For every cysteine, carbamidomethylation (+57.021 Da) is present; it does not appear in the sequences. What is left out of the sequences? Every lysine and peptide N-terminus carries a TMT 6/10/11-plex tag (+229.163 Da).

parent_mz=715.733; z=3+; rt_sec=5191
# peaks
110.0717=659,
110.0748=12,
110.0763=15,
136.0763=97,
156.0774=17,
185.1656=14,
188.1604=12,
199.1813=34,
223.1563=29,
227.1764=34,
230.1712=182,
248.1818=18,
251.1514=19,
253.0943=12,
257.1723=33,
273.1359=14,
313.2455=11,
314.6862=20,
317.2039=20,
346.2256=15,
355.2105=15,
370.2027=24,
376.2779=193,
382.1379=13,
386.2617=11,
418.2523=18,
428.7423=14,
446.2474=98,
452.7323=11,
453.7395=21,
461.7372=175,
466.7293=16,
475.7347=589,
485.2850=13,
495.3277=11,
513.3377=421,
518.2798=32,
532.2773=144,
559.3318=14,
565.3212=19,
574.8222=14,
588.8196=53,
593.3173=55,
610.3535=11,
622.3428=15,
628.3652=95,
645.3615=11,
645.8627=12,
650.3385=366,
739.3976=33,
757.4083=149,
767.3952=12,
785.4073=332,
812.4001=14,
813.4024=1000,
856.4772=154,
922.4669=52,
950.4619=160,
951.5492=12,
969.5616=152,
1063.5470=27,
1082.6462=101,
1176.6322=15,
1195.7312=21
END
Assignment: SEFGYHIILVEDHK
Est. probability: 0.99
Modified residues: only the fixed ones
Chemical formula: C94[13C]8H155N21[15N]2O27
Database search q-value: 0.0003
Protein: peptidylprolyl isomerase (Dhaf_0132, B8FZB8)
Protein positions: 250-263
Species: Desulfitobacterium hafniense
What each peak is:
110.0717	imm H
136.0763	imm Y
199.1813	internal II-CO
223.1563	internal HI-CO
227.1764	internal II
230.1712	cleaved tag
251.1514	internal HI
253.0943	internal DH
257.1723	y2^2
314.6862	y3^2
317.2039	b1
370.2027	y4-H2O^2
376.2779	y1
382.1379	internal EDH
418.2523	a2
428.7423	y5^2
446.2474	b2
466.7293	b6-H2O^2
475.7347	b6^2
485.2850	y6^2
495.3277	y2-H2O
513.3377	y2
532.2773	b7^2
565.3212	a3
588.8196	b8^2
593.3173	b3
610.3535	y3-H2O
622.3428	a4
628.3652	y3
645.3615	b9^2
645.8627	b9^2 13C
650.3385	b4
739.3976	y4-H2O
757.4083	y4
785.4073	a5
813.4024	b5
856.4772	y5
922.4669	a6
950.4619	b6
951.5492	y6-H2O
969.5616	y6
1063.5470	b7
1082.6462	y7
1176.6322	b8
1195.7312	y8

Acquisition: The sample originates from Desulfitobacterium hafniense DCB-2. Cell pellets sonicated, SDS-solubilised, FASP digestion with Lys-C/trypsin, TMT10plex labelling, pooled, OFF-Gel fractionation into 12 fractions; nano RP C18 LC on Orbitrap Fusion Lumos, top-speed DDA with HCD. Sample conditions: strain: DCB-2; material: cells; extract: OFF-Gel peptide fraction; fraction: 05. Digestion was done with trypsin. Precursors were fragmented using HCD; instrument: Orbitrap Fusion Lumos.